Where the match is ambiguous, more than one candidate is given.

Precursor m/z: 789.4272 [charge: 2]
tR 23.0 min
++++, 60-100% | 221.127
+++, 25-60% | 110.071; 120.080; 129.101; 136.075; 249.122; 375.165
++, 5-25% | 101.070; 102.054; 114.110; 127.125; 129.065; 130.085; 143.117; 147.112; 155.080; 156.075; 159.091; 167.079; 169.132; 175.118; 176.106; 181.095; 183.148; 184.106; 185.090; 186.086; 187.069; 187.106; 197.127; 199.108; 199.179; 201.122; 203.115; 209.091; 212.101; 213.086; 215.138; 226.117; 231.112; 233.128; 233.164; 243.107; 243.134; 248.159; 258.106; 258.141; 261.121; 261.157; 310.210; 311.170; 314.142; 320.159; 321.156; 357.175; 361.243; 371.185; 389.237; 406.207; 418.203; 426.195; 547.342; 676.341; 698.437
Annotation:
imm. Q 101.070
imm. E 102.054
imm. F 120.080
y1-18 129.101
y1-17 130.085
y1 147.112
internal AGG 186.086
a2 221.127
b2-18 231.112
internal GGQ 243.107
y2 248.159
b2 249.122
internal AGGQ 314.142
b3 320.159
internal EQV 357.175
y3 361.243
y5 547.342
Match: TFAGGQIEQVSVITK, 90%
Modifications: none
Precursor error: -3.9 ppm
Explained intensity: 43%
Observed mass: 1576.840 Da
Stretches of unproven order: T1-F2, G4-V10, S11-V12

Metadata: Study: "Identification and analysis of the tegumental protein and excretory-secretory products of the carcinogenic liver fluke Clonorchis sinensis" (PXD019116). Species listed for the study: Rattus norvegicus and Clonorchis sinensis. Cleavage enzyme: trypsin. Instrument of acquisition: LTQ Orbitrap Elite.